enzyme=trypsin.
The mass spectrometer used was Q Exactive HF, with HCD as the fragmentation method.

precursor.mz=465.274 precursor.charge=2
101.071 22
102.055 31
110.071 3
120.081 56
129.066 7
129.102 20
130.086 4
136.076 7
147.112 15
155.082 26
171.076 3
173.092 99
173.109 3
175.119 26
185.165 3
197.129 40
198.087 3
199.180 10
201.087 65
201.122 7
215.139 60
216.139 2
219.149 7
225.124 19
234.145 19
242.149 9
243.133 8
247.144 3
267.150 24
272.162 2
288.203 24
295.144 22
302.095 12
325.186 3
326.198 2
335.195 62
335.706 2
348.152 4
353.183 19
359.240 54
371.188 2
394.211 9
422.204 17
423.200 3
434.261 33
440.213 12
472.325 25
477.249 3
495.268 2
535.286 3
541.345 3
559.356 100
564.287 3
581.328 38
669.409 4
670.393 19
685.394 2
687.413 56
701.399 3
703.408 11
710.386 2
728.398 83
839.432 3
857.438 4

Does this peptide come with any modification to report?
Modifications to report: none.

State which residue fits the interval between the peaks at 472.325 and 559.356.
Spacing 87.031 -> serine (S), residue mass 87.032.

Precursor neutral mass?
Neutral mass: 928.533 Da; formula: (m/z − 1.00728) × 2.

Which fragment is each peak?
- 101.071: Q immonium
- 102.055: a1
- 175.119: y1
- 215.139: a2
- 225.124: b2-H2O
- 243.133: b2
- 272.162: internal-SLA
- 288.203: y2
- 353.183: b3-H2O
- 359.240: y3
- 440.213: b4-H2O
- 472.325: y4
- 541.345: y5-H2O
- 559.356: y5
- 669.409: y6-H2O
- 670.393: y6-NH3
- 687.413: y6

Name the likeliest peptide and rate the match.
ELQSLALR
Match confidence: high, 99%
Likely interfering peptide: AEFFVTSK (2+, m/z 464.74): y1 147.112, b2 201.087, y2 234.145, y3 335.195, y4 434.261, y5 581.328, y6 728.398, y7 857.438